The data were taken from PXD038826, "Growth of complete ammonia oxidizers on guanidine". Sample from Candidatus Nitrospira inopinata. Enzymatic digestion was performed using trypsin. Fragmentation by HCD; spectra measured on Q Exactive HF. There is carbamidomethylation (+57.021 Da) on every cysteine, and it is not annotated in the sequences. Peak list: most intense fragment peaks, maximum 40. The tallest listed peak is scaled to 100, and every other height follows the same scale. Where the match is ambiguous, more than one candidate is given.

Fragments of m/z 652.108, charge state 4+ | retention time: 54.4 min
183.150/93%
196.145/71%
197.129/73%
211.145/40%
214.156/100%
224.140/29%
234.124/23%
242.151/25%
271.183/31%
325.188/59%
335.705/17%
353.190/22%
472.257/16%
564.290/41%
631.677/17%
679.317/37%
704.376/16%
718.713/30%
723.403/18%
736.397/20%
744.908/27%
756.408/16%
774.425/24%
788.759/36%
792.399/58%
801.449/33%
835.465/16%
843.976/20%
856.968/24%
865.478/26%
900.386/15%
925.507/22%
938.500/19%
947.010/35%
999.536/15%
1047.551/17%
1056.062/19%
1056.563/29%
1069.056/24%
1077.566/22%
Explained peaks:
271.183 y4++
335.705 y5++
224.140 y5+++
744.908 y11++
801.449 y12++
865.478 y13++
947.010 y14++
631.677 y14+++
1077.566 y16++
718.713 y16+++
756.408 y17+++
788.759 y18+++
242.151 b2
736.397 y11-NH3++
856.968 y13-NH3++
938.500 y14-NH3++
1069.056 y16-NH3++
214.156 a2
183.150 LP-CO internal
211.145 LP internal
325.188 PLN internal
472.257 PLNF internal
Possible peptides:
* QLPLNFYQIQTK(+43.01)FRDEIRPR (confidence 0.25)
Measured neutral mass: 2604.403 Da